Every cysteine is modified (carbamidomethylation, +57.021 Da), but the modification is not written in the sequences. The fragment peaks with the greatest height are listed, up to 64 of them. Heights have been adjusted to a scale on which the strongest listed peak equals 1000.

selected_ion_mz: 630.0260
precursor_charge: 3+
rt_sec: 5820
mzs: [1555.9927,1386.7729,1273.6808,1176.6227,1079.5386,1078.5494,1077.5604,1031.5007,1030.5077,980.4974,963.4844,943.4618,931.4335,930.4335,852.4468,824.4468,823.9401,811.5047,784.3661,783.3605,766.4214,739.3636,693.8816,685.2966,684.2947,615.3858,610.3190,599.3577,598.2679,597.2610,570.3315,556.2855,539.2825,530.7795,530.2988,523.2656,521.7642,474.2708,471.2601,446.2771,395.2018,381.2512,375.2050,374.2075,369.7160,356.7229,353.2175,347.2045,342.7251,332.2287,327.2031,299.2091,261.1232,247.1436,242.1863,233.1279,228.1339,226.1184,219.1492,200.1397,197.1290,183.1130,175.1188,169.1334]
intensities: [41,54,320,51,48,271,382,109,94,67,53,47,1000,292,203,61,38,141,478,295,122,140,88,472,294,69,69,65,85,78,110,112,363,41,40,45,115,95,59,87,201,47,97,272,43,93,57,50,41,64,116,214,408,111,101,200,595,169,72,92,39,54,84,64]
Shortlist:
  LKPYLPVPQIEYDGKK (0.99)
PTMs: none
Error: +3.0 ppm
Cleavages seen: 10 of 15
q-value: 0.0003
Taxon: Aquifex aeolicus
Precursor neutral mass: 1887.056 Da
Residues the ladder does not order: L1-K2, P3-Y4, Y12-D13, G14-K16
Ions assigned: 242.1863 [b2]; 332.2287 [y3]; 356.7229 [b6^2+]; 374.2075 [int(PYL)]; 446.2771 [b8-17^2+]; 471.2601 [int(PYLP)]; 539.2825 [y9^2+]; 570.3315 [int(PYLPV)]; 610.3190 [y5]; 615.3858 [b5]; 693.8816 [y12^2+]; 739.3636 [y6]; 766.4214 [y13-18^2+]; 811.5047 [b7]; 823.9401 [y14^2+]; 824.4468 [y14^2+ iso1]; 852.4468 [y7]; 963.4844 [y8-17]; 980.4974 [y8]; 1077.5604 [y9]; 1176.6227 [y10]; 1273.6808 [y11]; 1386.7729 [y12]
Probably mixed in: GGLVFVSSDYGR (2+), giving 175.1188 [y1]; 228.1339 [b3]; 327.2031 [b4]; 395.2018 [y3]; 474.2708 [b5]; 597.2610 [y5]; 684.2947 [y6]; 783.3605 [y7]; 930.4335 [y8]

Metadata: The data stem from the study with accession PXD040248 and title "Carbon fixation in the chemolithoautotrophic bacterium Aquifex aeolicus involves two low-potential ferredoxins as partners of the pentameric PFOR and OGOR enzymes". The sample material stems from Aquifex aeolicus. Conditions of this sample: strain: VF5; material: cells; medium: SME mineral medium with H2/CO2 and thiosulfate; time: late exponential phase; extract: soluble fraction. Protease used: trypsin. Mass spectrometer: Q Exactive. Fragmentation method: HCD.